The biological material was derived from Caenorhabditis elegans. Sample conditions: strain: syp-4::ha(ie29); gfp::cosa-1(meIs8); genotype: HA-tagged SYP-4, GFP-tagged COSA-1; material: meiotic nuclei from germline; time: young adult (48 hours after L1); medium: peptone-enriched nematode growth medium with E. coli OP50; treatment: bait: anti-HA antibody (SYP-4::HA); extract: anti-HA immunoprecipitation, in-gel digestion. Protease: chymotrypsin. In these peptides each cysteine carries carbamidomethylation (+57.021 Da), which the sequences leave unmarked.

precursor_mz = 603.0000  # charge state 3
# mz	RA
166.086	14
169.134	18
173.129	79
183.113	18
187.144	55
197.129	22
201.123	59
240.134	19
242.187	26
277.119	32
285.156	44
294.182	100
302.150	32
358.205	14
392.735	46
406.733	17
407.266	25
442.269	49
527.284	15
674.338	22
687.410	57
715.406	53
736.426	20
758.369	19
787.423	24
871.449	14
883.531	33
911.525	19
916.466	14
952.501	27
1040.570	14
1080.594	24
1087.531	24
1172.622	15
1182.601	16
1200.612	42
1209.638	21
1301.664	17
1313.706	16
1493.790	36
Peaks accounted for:
- y1, 166.09
- y2, 294.18
- y3, 407.27
- y6, 736.43
- y8, 952.50
- y9, 1080.59
- y10, 1209.64
- y13, 1493.79
- b2, 201.12
- b2-H2O, 183.11
- b10-H2O++, 527.28
- a2, 173.13
- internal-IGN, 285.16
Assignment: VTIGNLEKTDLSEIKF, 0.99
Modifications: none
Chemical formula: C81H135N19O27
Precursor mass error: +0.4 ppm
Intensity explained: 40%
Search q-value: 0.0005
Neutral mass: 1805.978 Da
Residues whose order the peaks leave open: V1-T2, G4-L6, T9-D10, L11-E13